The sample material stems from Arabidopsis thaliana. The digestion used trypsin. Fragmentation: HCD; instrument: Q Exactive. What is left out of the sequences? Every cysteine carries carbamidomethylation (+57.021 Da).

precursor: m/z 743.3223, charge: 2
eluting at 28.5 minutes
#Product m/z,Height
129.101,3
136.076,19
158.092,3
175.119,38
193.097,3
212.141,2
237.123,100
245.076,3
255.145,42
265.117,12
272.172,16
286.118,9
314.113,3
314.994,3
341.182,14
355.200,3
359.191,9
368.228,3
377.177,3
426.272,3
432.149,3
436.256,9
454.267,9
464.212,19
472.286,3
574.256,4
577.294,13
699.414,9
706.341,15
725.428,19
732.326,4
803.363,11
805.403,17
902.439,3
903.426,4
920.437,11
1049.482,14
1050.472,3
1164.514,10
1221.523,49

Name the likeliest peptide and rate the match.
TYGDEDVEISSDR [99%]

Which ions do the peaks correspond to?
175.119 -> y1, 377.177 -> y3, 464.212 -> y4, 577.294 -> y5, 706.341 -> y6, 805.403 -> y7, 920.437 -> y8, 1049.482 -> y9, 1164.514 -> y10, 1221.523 -> y11, 265.117 -> b2, 158.092 -> y1-NH3, 902.439 -> y8-H2O, 237.123 -> a2, 245.076 -> internal DE, 136.076 -> immonium Y

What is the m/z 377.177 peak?
m/z 377.177 is labelled y3, which refers to the last 3 residues (SDR), charge 1+.

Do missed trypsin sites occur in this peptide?
It has none.

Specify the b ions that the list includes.
b2.